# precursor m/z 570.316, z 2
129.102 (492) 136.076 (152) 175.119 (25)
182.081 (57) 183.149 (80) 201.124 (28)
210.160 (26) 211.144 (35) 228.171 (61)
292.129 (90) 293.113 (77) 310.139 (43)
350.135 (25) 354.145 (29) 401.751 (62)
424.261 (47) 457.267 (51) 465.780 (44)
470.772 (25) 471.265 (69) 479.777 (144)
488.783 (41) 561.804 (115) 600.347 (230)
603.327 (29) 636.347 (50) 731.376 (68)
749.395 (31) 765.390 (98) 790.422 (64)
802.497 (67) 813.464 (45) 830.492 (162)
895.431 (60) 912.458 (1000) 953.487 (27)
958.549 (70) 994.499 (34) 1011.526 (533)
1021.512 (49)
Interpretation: KVFERAVQY
Probability correct: 99%
Other possibilities: none
Elemental formula: C53H82N14O14
Calculated mass: 1138.6135 Da
Share of listed intensity explained: 68%
Bond coverage: 6 of 8
Source protein: Protein RRP5 homolog (PDCD11, Q14690)
Species: Homo sapiens
Neutral mass: 1138.617 Da
Assignments:
- y7, 912.46
- y8, 1011.53
- b7, 830.49
- immonium Y, 136.08
- b8++, 479.78
- p-NH3++, 561.80
- y6, 765.39
- y2-H2O, 292.13
- y2-NH3, 293.11
- b8, 958.55
- b8-NH3++, 471.27
- a7, 802.50
- b2, 228.17
- y7-NH3, 895.43
- y1, 182.08
- y5, 636.35
- b7-NH3, 813.46
- y2, 310.14
- b2-NH3, 211.14
- y8-NH3, 994.50
- b2-H2O, 210.16
- b8-H2O++, 470.77

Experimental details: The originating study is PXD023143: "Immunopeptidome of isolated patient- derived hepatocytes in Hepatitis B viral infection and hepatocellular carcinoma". The sample comes from Homo sapiens. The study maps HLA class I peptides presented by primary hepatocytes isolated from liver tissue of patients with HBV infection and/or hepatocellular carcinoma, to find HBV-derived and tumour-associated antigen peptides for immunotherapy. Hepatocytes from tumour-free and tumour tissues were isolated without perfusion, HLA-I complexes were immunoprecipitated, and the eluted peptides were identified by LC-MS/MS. The sample: extract: HLA-I bound peptides (immunoprecipitation). A protease was not used on the sample before the peptides were measured. Instrument and fragmentation method: Orbitrap Fusion Lumos, HCD.